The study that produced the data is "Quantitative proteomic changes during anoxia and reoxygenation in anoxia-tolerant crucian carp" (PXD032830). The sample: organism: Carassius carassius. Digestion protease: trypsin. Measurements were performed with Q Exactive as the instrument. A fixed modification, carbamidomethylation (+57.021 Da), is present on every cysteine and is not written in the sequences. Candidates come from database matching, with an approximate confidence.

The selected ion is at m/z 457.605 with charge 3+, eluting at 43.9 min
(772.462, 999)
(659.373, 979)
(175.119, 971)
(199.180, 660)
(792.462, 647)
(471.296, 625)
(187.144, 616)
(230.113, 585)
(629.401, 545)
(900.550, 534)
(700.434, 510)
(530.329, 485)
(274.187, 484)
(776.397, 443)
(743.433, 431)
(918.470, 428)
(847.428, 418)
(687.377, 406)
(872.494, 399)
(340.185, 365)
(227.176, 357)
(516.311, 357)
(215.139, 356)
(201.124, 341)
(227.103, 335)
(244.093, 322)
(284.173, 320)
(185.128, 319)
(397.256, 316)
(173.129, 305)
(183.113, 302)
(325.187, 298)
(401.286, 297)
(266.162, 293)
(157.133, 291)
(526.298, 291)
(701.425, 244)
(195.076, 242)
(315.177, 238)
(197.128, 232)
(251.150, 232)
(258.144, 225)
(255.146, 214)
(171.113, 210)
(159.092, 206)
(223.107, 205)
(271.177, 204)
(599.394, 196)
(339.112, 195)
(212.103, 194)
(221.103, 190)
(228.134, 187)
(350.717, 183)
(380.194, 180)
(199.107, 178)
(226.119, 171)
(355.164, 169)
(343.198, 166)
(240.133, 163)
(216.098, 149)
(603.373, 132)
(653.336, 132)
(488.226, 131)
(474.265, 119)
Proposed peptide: KNEVKLEELLR (prob. 99%)
Mods: none
Share of listed intensity explained: 22%
Cleavages seen: 6 of 10
Order not fixed by the main ion series: K1-V4
Explained peaks: {"y1": 175.119, "b2-NH3": 226.119, "y2-NH3": 271.177, "b3-NH3": 355.164, "y3": 401.286, "y4": 530.329, "y5": 659.373, "y6": 772.462, "y7": 900.550}
Further peaks fit a co-eluting peptide: TQILAASYELHK/3 at m/z 458.59, with b2 230.113, y2 284.173, b3 343.198, y3 397.256, y4 526.298, y6 776.397, y7 847.428, y8 918.470